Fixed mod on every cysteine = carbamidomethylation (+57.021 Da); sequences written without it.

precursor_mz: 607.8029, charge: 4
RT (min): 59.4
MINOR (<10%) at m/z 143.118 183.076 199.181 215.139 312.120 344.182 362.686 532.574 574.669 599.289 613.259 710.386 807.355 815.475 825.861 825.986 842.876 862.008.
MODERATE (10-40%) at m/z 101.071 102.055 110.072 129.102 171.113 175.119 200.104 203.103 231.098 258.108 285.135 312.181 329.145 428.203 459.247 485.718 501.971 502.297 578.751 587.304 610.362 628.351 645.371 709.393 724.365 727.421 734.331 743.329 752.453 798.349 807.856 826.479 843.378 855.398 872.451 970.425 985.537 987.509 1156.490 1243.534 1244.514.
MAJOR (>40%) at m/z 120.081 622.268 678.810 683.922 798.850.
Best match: QKIFQVAQELSGEDMHQFHR, probability 0.99
Modified residues: none
Mass error: +2.9 ppm
Matched intensity: 65%
Bonds covered: 14 of 19
Protein match: Translin-associated protein X (TSNAX, Q99598)
Residues: 99-118
Species: Homo sapiens
Measured neutral mass: 2427.182 Da
Order taken from the database: Q1-Q5, G12-E13
Identified fragments:
622.268 y10^2
120.081 b2-H2O^2
798.850 y13-NH3^2
678.810 y11^2
578.751 y9^2
110.072 immonium H
743.329 y12^2
587.304 y4
175.119 y1
101.071 a1
724.365 y5
459.247 y3
312.181 y2
200.104 internal-AQ
727.421 b6-NH3
855.398 y6
1243.534 y10
734.331 y12-H2O^2
807.856 y13^2 isotope
428.203 y6^2
628.351 b5-NH3
798.349 y13-H2O^2
171.113 internal-VA
485.718 y7^2
645.371 b5
1156.490 y9
843.378 y14^2 isotope
285.135 internal-FH
970.425 y7
258.108 internal-QE
329.145 internal-AQE
102.055 immonium E
143.118 internal-VA-CO
807.355 y13^2
815.475 b7
842.876 y14^2
362.686 y5^2
613.259 y10-H2O^2

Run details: Sample from Homo sapiens. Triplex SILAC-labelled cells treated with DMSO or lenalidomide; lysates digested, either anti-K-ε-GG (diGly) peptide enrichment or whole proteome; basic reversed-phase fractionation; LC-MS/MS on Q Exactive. The sample: extract: whole proteome; method: triplex SILAC (light/medium/heavy), basic reversed-phase fractionation, Q Exactive; silac mix: light DMSO, medium lenalidomide 1 uM, heavy lenalidomide 10 uM; fraction: 10. The sample was digested using trypsin. Fragmentation = HCD.